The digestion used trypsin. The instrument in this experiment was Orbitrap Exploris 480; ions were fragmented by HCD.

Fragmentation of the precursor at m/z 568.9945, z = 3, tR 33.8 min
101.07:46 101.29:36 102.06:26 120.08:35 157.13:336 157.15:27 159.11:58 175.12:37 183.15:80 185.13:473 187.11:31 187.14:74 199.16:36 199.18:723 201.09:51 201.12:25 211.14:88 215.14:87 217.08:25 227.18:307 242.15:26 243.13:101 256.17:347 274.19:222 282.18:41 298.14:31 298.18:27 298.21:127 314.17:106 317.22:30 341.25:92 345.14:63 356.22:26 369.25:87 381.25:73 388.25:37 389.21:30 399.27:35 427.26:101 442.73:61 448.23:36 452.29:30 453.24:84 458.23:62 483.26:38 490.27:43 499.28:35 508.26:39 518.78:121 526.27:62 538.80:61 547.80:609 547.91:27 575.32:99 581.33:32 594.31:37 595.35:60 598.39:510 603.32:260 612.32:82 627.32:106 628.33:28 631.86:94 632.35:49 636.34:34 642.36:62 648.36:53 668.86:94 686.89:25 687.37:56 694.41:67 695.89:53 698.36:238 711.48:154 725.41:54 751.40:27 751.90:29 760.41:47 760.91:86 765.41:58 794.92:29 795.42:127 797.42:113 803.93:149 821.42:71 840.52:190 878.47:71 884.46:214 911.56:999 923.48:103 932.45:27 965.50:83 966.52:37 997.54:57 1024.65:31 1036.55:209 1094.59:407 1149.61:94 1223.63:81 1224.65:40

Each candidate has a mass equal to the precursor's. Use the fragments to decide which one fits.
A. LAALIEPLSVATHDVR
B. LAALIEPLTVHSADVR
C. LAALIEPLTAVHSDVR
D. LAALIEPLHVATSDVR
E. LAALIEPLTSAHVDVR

It is A, LAALIEPLSVATHDVR.

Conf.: high
Assignments: 175.12: y1; 274.19: y2; 389.21: y3; 526.27: y4; 627.32: y5; 698.36: y6; 797.42: y7; 884.46: y8; 442.73: y8^2; 997.54: y9; 499.28: y9^2; 1094.59: y10; 547.80: y10^2; 1223.63: y11; 612.32: y11^2; 668.86: y12^2; 725.41: y13^2; 760.91: y14^2; 185.13: b2; 256.17: b3; 369.25: b4; 508.26: y4-H2O; 490.27: y9-H2O^2; 538.80: y10-H2O^2; 603.32: y11-H2O^2; 157.13: a2; 341.25: a4; 298.18: internal PLS; 356.22: internal LIE; 102.06: Imm-E
Likely co-fragmented peptide: LIAEIPLAVAK [z=2] - 227.18: b2; 298.21: b3; 317.22: y3; 388.25: y4; 427.26: b4; 598.39: y6; 711.48: y7; 840.52: y8; 911.56: y9